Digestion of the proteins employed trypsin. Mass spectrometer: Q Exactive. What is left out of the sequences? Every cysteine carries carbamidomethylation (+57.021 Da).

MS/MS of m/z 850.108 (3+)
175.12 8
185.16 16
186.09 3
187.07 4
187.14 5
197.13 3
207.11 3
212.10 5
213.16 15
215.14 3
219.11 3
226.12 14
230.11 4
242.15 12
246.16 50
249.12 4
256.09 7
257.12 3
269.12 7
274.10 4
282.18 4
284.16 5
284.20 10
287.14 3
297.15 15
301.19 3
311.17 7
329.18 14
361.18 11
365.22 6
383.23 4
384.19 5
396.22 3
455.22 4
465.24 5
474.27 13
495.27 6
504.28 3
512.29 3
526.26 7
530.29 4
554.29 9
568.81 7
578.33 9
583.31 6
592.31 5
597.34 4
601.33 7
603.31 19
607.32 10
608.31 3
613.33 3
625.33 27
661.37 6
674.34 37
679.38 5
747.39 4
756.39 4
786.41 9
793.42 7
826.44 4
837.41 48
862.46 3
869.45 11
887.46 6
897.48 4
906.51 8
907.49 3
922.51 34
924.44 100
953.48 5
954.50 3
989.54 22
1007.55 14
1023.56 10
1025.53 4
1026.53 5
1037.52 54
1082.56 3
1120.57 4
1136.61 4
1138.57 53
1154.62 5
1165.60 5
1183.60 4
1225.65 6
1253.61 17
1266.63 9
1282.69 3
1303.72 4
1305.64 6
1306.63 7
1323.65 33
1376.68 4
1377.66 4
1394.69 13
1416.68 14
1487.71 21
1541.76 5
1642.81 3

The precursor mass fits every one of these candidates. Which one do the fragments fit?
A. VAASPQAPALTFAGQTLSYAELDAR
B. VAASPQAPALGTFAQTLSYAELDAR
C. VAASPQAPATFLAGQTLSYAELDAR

Option: A; peptide: VAASPQAPALTFAGQTLSYAELDAR. For the b and y ions, the match counts are 25 for A, 19 for B and 21 for C.

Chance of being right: 99%
Annotation: 924.44 y(8), 1037.52 y(9), 1138.57 y(10), 246.16 y(2), 837.41 y(7), 674.34 y(6), 1323.65 y(12), 625.33 b(7), 989.54 b(11)-H2O, 603.31 y(5), 297.15 internal PQA, 329.18 b(4), 1007.55 b(11), 226.12 internal PQ, 1394.69 y(13), 474.27 y(4), 242.15 b(3), 361.18 y(3), 607.32 b(7)-H2O, 1266.63 y(11), 554.29 b(6), 578.33 internal PQAPAL, 906.51 b(10), 175.12 y(1), 1306.63 y(12)-NH3, 269.12 internal GQT-H2O, 601.33 internal PALTFA, 311.17 b(4)-H2O, 793.42 b(9), 1305.64 y(12)-H2O, 1225.65 b(13), 384.19 internal ASPQ, 465.24 internal PQAPA, 1154.62 b(12), 212.10 internal QT-H2O, 187.14 internal LT-CO, 1541.76 y(14), 953.48 y(18)-H2O++, 230.11 internal QT, 282.18 internal PAL, 597.34 a(7), 1136.61 b(12)-H2O, 1120.57 y(10)-H2O, 530.29 internal PALTF, 383.23 internal PALT, 1377.66 y(13)-NH3, 187.07 internal DA, 1376.68 y(13)-H2O, 249.12 internal TF, 257.12 internal AGQ, 215.14 internal LT, 1642.81 y(15), 186.09 internal GQ, 287.14 internal GQT, 197.13 internal LT-H2O, 301.19 a(4), 1282.69 b(14), 219.11 internal FA
Further peaks fit a co-eluting peptide: VIAYDDTPFAFTALR/2 at m/z 850.44, with 213.16 b(2), 284.20 b(3), 922.51 y(8), 1023.56 y(9), 1253.61 y(11), 1416.68 y(12), 1487.71 y(13)